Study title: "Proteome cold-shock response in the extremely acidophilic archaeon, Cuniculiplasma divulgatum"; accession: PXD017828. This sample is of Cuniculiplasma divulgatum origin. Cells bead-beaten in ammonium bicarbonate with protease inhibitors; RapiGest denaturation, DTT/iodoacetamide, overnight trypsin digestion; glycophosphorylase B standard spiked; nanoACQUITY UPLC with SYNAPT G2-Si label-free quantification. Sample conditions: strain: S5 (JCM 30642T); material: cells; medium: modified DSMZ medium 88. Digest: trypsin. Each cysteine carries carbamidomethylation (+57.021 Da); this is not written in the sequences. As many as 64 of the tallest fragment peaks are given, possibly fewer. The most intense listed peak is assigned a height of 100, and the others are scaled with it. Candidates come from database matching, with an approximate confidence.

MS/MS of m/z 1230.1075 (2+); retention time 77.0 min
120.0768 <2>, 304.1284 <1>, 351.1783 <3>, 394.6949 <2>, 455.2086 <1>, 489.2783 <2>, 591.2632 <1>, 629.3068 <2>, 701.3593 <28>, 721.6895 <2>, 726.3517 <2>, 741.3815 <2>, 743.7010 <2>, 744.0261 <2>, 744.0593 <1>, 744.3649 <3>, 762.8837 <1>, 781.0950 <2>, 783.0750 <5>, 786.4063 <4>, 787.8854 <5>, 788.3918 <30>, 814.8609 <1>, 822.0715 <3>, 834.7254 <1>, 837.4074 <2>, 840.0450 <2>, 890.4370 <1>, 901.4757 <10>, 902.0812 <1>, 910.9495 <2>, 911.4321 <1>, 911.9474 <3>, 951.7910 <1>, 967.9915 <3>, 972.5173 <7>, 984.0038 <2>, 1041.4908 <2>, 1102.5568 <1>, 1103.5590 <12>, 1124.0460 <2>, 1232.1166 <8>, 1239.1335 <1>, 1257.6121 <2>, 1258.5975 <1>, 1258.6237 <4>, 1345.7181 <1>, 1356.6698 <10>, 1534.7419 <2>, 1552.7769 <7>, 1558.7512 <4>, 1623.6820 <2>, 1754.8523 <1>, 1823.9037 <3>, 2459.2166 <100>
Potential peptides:
* FSSPELDLPVDGVMALSPDLNSR (highly likely, 90%)
Elemental formula: C107H171N27O37S
Calculated mass: 2458.2050 Da
Precursor mass error: -1.8 ppm
Explained intensity: 70%
Bond coverage: 7 of 22
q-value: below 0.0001
Assigned peaks: 304.1284 (b3-H2O), 489.2783 (y4), 701.3593 (y6), 788.3918 (y7), 901.4757 (y8), 972.5173 (y9), 1103.5590 (y10), 1257.6121 (b12), 1356.6698 (b13), 1552.7769 (y15-H2O), 1558.7512 (b15), 2459.2166 (parent)